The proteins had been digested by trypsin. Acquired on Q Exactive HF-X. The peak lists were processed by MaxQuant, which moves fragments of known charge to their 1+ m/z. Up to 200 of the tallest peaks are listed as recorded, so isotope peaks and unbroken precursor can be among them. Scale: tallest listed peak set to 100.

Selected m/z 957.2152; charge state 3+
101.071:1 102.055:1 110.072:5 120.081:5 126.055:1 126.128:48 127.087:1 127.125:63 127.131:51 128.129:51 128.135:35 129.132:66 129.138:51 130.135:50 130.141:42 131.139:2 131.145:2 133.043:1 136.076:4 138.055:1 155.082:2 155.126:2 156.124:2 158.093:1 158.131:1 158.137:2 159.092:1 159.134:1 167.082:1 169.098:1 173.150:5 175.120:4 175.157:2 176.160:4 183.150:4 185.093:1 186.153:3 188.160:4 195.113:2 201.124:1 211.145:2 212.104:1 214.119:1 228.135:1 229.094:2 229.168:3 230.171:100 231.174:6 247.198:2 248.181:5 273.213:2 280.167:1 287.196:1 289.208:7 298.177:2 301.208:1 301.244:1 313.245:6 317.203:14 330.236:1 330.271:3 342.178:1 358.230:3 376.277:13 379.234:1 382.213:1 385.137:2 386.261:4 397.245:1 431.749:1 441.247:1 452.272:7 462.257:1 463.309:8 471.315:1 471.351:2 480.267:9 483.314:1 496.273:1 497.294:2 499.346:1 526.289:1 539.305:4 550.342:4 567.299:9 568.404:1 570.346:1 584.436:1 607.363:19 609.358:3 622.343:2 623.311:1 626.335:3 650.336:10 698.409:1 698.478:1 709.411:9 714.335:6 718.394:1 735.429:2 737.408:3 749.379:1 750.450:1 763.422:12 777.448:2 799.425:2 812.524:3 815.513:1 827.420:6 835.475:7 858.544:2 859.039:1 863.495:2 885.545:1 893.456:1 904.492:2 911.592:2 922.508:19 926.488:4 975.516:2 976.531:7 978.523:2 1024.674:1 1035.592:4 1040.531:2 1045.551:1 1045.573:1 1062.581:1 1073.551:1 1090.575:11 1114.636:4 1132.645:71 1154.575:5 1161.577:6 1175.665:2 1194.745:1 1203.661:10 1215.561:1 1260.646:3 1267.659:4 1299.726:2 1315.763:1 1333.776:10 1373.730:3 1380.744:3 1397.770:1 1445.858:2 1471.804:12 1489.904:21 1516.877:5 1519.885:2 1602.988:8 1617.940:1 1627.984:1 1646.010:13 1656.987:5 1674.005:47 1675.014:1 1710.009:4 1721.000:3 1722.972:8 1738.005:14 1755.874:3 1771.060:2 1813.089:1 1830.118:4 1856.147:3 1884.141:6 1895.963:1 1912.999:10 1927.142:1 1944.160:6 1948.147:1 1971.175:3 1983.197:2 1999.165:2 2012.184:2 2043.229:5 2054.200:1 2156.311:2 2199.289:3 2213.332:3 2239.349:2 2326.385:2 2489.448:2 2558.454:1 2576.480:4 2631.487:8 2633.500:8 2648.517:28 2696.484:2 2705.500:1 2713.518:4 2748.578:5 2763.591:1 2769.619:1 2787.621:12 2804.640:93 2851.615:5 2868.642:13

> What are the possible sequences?
(+229.16)-SYSM(+15.99)IVNNLLK(+229.16)PISVEGSSK(+229.16) [firm, 99%]

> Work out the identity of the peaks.
376.28 y1
463.31 y2
550.34 y3
607.36 y4
835.48 y6
922.51 y7
1035.59 y8
1132.65 y9
1489.90 y10
1602.99 y11
858.54 y12^2
1830.12 y13
1944.16 y14
2043.23 y15
2156.31 y16
317.20 b1
480.27 b2
567.30 b3
714.34 b4
827.42 b5
926.49 b6
1040.53 b7
1154.58 b8
1267.66 b9
1380.74 b10
1738.01 b11
1948.15 b13
718.39 y5-H2O
904.49 y7-H2O
1114.64 y9-H2O
1813.09 y13-NH3
1927.14 y14-NH3
2239.35 y17-CH4SO
2326.39 y18-CH4SO
2489.45 y19-CH4SO
462.26 b2-H2O
650.34 b4-CH4SO
763.42 b5-CH4SO
976.53 b7-CH4SO
1090.58 b8-CH4SO
1203.66 b9-CH4SO
1674.01 b11-CH4SO
1771.06 b12-CH4SO
1884.14 b13-CH4SO
1971.18 b14-CH4SO
2199.29 b16-CH4SO
289.21 a1
452.27 a2
539.31 a3
799.43 a5
1710.01 a11
280.17 internal PIS-H2O
298.18 internal PIS
342.18 internal NNL
397.25 internal PISV
441.25 internal IVNN
526.29 internal PISVE
568.40 internal LK(+229.16)P
584.44 internal LLK(+229.16)
698.48 internal NLLK(+229.16)
102.06 E immonium
136.08 Y immonium
230.17 whole tag
126.13 reporter
127.13 reporter
127.13 reporter
128.13 reporter
128.14 reporter
129.13 reporter
129.14 reporter
130.14 reporter
130.14 reporter
131.14 reporter
131.15 reporter
231.17 whole tag isotope
859.04 y12^2 isotope
1675.01 b11-CH4SO isotope

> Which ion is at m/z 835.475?
Peak at m/z 835.475, assigned y6: the last 6 residues (VEGSSK), charge 1+.